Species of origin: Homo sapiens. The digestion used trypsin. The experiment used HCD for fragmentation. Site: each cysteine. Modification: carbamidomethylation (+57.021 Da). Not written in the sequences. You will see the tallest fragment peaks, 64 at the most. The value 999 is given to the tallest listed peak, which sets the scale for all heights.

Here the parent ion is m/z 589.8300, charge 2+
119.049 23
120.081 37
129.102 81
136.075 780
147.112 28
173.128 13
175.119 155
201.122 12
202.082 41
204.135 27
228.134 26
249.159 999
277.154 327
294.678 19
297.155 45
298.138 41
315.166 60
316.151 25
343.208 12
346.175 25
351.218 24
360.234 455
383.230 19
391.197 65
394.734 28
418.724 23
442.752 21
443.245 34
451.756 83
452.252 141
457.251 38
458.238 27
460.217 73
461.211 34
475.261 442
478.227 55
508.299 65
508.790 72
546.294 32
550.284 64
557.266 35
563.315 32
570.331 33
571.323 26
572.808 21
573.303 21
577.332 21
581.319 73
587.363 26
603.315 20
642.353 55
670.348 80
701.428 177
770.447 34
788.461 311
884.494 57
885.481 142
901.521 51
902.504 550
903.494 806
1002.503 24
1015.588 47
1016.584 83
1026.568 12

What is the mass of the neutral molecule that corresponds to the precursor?
A neutral mass of 1177.645 Da follows from (m/z − 1.00728) × 2.

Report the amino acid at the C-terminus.
Arginine, written R.

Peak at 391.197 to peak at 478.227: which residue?
Measured gap 87.030 versus residue mass 87.032: a match to serine (S).

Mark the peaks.
136.075 is Imm-Y, 173.128 is int SI-CO, 175.119 is y1+, 201.122 is int SI, 202.082 is int NS, 228.134 is int LN, 249.159 is a2+, 277.154 is b2+, 294.678 is y5++, 297.155 is int LNS-H2O, 315.166 is int LNS, 343.208 is y3-NH3+, 351.218 is y6++, 360.234 is y3+, 391.197 is b3+, 394.734 is y7++, 442.752 is y8-H2O++, 443.245 is y8-NH3++, 451.756 is y8++, 457.251 is y4-H2O+, 458.238 is y4-NH3+, 460.217 is b4-H2O+, 475.261 is y4+, 478.227 is b4+, 508.299 is y9++, 571.323 is y5-NH3+, 573.303 is b5-H2O+, 581.319 is prec-NH3++, 701.428 is y6+, 770.447 is y7-H2O+, 788.461 is y7+, 884.494 is y8-H2O+, 885.481 is y8-NH3+, 902.504 is y8+, 1015.588 is y9+

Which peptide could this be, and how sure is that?
YLNSILN[+0.9840]GKR
Confidence: 99%

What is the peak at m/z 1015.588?
mz=1015.588; ion=y9+; description=the last 9 residues (LNSILNGKR), charge 1+